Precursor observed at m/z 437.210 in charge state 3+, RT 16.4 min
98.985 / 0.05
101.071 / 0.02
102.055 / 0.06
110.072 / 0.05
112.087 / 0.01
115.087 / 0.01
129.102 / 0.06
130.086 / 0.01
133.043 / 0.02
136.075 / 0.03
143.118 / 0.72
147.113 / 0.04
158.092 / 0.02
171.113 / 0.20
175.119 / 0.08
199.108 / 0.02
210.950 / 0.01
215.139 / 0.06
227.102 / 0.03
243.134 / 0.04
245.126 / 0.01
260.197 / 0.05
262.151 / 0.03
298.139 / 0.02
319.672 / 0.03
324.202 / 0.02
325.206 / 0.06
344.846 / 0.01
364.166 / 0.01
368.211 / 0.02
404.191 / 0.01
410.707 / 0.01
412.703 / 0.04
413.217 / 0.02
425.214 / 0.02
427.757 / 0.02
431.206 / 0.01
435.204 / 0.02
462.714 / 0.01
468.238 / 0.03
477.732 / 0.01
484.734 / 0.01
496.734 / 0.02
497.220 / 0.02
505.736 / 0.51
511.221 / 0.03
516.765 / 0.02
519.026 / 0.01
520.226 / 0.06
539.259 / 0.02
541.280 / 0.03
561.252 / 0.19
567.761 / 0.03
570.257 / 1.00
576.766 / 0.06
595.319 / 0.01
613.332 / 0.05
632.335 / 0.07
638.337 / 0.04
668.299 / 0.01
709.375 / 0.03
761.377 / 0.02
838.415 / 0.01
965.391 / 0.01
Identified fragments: {"y1 +R": 175.119, "y2 +S": 262.151, "y3 +Y": 425.214, "y4 +N": 539.259, "y5 +E": 668.299, "y6 2+ +R": 412.703, "y8 2+ +GE": 505.736, "y9 2+ +E": 570.257, "b2 +GL": 171.113, "y1-NH3": 158.092, "y2-NH3": 245.126, "y6-NH3 2+": 404.191, "y8-H2O 2+": 496.734, "y8-NH3 2+": 497.220, "y9-H2O 2+": 561.252, "a2": 143.118, "p-H2O 3+": 431.206, "LE-CO internal": 215.139, "LE internal": 243.134, "immonium E": 102.055, "immonium R-NH3": 112.087, "immonium Y": 136.075}
Rank 1: GLEGERENYSR (confidence 0.99)
Mods: none | Theoretical neutral mass: 1308.6058 Da | Share of listed intensity explained: 73% | From protein: Probable JmjC domain-containing histone demethylation protein 2C (JMJD1C, Q15652) | Protein positions: 1041-1051

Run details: Sampled organism(s): Homo sapiens. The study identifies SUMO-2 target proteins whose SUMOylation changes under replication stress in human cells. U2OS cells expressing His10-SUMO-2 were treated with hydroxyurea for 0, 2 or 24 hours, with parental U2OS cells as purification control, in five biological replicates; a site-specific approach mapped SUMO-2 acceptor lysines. Conditions of this sample: strain: U2OS; extract: His10-SUMO-2 conjugate purification (denaturing). Protease: trypsin. Fragmentation was done with HCD.